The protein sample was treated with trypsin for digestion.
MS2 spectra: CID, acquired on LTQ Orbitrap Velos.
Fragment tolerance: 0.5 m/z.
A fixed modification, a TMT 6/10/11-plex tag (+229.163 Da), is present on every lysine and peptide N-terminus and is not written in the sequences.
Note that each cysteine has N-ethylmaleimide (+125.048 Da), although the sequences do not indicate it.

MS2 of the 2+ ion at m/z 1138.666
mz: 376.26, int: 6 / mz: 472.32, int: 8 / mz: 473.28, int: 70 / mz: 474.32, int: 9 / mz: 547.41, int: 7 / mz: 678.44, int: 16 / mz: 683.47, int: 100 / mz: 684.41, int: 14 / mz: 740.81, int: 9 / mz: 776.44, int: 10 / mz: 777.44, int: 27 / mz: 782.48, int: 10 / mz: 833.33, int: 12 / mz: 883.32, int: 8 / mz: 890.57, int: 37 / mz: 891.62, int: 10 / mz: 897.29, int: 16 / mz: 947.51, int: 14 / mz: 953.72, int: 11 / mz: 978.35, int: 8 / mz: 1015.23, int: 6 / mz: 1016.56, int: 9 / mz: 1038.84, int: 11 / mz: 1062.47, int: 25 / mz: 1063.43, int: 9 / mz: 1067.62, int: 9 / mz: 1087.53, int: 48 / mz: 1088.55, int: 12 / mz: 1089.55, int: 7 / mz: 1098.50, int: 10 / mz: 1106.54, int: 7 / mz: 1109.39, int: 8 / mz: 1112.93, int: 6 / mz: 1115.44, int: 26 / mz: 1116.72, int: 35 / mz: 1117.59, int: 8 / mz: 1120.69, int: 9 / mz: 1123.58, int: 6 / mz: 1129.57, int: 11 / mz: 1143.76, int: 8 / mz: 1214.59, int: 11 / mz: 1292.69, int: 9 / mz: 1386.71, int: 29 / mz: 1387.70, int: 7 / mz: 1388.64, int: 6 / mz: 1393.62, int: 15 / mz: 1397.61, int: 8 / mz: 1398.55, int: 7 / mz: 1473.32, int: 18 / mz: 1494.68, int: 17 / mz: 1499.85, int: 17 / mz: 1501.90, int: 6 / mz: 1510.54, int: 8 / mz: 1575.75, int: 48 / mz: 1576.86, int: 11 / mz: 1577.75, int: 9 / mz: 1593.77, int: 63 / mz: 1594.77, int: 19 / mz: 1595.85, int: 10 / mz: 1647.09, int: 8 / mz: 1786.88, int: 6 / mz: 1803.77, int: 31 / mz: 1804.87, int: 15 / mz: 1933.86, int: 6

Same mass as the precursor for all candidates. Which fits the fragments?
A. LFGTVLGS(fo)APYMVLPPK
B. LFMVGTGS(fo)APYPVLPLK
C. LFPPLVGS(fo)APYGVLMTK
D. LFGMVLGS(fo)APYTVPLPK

Candidate D: LFGMVLGS(fo)APYTVPLPK.

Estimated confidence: fairly confident
Peak assignments: 376.26 y1, 472.32 b2-H2O, 473.28 y2, 474.32 y2 isotope, 547.41 b3, 678.44 b4, 683.47 y4, 684.41 y4 isotope, 777.44 b5, 782.48 y5, 883.32 y6, 890.57 b6, 891.62 b6 isotope, 947.51 b7, 1062.47 b8, 1063.43 b8 isotope, 1115.44 b9-H2O, 1129.57 precursor-H2O++, 1143.76 y8, 1214.59 y9, 1386.71 y11, 1387.70 y11 isotope, 1393.62 b11, 1494.68 b12, 1499.85 y12, 1575.75 b13-H2O, 1576.86 b13-H2O isotope, 1593.77 b13, 1594.77 b13 isotope, 1786.88 y15, 1803.77 b15, 1804.87 b15 isotope, 1933.86 y16